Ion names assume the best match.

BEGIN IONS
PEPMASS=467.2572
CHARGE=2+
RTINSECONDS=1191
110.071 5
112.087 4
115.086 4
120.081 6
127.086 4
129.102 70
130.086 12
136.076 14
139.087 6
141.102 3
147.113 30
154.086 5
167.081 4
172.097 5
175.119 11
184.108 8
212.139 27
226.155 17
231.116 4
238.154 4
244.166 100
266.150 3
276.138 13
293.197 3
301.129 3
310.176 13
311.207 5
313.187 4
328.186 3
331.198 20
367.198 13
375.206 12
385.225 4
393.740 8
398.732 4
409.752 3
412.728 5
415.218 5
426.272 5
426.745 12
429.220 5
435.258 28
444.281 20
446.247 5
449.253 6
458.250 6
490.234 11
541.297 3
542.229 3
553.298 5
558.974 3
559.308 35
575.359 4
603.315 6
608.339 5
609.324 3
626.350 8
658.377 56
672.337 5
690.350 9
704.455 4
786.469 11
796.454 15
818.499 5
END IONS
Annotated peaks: y2 = 244.166, y1-H2O = 129.102, y6 = 658.377, y5 = 559.308, y1 = 147.113, p-CH4SO++ = 435.258, b2-CH4SO = 212.139, y4 = 444.281, y3 = 331.198, y2-H2O = 226.155, b2 = 276.138, b3 = 375.206, y1-NH3 = 130.086, y7 = 786.469, b4 = 490.234, b6 = 690.350, y7++ = 393.740, b6-CH4SO = 626.350, p-H2O++ = 458.250, b5 = 603.315, y4-H2O = 426.272, b3-CH4SO = 311.207, VDLS internal = 415.218, b6-H2O = 672.337, y3-H2O = 313.187, y7-NH3++ = 385.225, VDL internal = 328.186, y5-H2O = 541.297
Suggested sequence: M(ox)KVDLSPK (near certain)
Formula: C40H72N10O13S
Error: -0.3 ppm
Intensity explained: 72%
Bond coverage: 7 of 7
Taxon: Homo sapiens
Precursor neutral mass: 932.500 Da

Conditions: Material from Homo sapiens was analysed. The sample: clinical group: histologically normal; time: adult; material: pancreas; extract: basic reversed-phase peptide fractionation; method: basic reversed-phase fractionation, LTQ Orbitrap Elite; fraction: 07. The protease used was trypsin. Method used for fragmentation: HCD.